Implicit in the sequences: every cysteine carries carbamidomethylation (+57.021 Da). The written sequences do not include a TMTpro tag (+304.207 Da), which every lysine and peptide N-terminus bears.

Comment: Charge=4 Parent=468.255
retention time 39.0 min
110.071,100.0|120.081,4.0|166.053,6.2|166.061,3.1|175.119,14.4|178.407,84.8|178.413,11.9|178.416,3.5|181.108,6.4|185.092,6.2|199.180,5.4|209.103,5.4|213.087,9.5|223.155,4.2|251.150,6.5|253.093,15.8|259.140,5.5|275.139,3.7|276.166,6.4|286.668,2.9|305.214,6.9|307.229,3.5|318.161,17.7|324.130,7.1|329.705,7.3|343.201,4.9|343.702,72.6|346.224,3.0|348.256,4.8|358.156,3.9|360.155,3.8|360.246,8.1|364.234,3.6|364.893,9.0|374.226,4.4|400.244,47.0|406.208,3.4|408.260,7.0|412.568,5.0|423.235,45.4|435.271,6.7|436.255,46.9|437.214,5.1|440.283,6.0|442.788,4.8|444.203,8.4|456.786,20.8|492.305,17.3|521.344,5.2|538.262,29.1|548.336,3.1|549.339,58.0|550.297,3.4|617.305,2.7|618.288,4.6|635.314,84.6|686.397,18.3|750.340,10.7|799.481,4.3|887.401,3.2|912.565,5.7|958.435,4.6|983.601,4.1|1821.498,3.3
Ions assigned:
H immonium	110.071
F immonium	120.081
y1	175.119
int(AH-CO)	181.108
int(DP-CO)	185.092
int(AH)	209.103
int(DP)	213.087
int(IH-CO)	223.155
int(IH)	251.150
int(HD)	253.093
y2-NH3	259.140
y2	276.166
intact tag	305.214
y5++	318.161
int(AHD)	324.130
b3++	343.702
int(PDF)	360.155
int(IHL)	364.234
b7+++	374.226
b4++	400.244
y3-NH3	406.208
a1	408.260
b8+++	412.568
y3	423.235
int(HLLA)	435.271
b1	436.255
int(LAHD)	437.214
y7++	444.203
b5++	456.786
b6++	492.305
a2	521.344
y4	538.262
b2	549.339
y5-H2O	617.305
y5-NH3	618.288
y5	635.314
b3	686.397
y6	750.340
b4	799.481
y7	887.401
b5	912.565
y8	958.435
b6	983.601
Top hit: MIHLLAHDPDFTR [0.99]
Modifications: only the fixed ones
Molecular formula: C78[13C]7H133N21[15N]2O22S
Monoisotopic mass: 1868.9892 Da
Explained intensity: 80%
From protein: Sister chromatid cohesion protein PDS5 homolog A (PDS5A, Q29RF7)
Location: 1005-1017
Observed mass: 1868.991 Da
Stretches of unproven order: none

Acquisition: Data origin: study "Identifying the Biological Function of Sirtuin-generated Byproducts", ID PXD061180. The biological source of the sample is Homo sapiens. The sample: strain: HCT116; material: cell lysate; extract: soluble fraction after 48-58 °C heat gradient; multiplexed treatments: water control, O-acetyl-ADP-ribose, ADP-ribose, nicotinamide, NAD, AMP (1 mM each). The proteins underwent trypsin digestion. For these measurements the instrument was Orbitrap Fusion Lumos and fragmentation was done by HCD.